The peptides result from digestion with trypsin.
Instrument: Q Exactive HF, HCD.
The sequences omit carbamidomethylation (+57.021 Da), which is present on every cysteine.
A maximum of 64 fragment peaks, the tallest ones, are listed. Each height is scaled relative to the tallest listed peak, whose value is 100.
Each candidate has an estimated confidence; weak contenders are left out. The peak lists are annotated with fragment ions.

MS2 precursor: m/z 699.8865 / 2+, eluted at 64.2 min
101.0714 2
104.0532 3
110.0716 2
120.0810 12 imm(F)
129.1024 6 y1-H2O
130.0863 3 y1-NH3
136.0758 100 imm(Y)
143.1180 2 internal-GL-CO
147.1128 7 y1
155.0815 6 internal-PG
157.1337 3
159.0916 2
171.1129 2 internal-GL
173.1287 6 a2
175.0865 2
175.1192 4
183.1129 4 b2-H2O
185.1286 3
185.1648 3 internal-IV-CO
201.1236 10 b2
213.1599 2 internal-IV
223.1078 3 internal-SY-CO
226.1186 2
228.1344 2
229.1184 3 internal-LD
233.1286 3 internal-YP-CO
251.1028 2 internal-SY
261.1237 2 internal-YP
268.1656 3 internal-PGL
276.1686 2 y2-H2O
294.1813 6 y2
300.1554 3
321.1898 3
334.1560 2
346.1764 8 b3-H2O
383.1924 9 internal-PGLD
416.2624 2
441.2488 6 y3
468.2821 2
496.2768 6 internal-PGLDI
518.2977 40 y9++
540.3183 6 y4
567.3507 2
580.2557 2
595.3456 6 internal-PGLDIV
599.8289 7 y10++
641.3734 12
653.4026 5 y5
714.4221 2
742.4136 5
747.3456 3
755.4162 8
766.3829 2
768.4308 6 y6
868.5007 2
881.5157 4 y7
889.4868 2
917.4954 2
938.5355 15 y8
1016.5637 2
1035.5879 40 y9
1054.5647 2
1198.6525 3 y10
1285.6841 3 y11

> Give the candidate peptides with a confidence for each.
LSYPGLDIVFFK
How sure: 0.99

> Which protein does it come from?
Uncharacterized protein (PHG316, Q7WX26), residues 219 to 230.

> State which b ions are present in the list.
b2.

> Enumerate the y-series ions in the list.
y1, y2, y3, y4, y5, y6, y7, y8, y9, y10 and y11.